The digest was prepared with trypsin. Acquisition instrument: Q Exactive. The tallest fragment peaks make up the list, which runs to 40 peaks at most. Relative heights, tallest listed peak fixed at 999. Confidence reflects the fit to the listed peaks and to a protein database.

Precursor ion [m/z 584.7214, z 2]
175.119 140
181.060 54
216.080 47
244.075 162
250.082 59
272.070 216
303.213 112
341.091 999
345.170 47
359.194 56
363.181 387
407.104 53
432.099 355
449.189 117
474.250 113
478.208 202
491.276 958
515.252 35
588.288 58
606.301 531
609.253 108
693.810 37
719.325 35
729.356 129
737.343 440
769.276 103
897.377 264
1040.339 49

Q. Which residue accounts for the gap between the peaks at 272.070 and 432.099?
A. Spacing 160.029 -> cysteine (C) with carbamidomethylation, residue mass 160.031.

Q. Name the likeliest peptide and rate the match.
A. [Gln->pyro-Glu]-QC[Carbamidomethyl]C[Carbamidomethyl]MDGMRK
P(correct): 99%

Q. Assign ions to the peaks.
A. a2 244.075; b2 272.070; y2 303.213; internal GMR 345.170; internal C[Carbamidomethyl]MD 407.104; b3 432.099; y7++ 449.189; y4-NH3 474.250; y4 491.276; y5-H2O 588.288; y5 606.301; y6-H2O 719.325; y6 737.343; y7 897.377

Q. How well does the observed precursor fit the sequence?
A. That is an error of -0.9 ppm, since the calculated m/z is 584.7219.

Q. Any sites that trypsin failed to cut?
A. Missed cleavages: 1; C-terminal to R8.

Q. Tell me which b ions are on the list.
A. b2 and b3.

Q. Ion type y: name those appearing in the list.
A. y2, y4, y5, y6 and y7.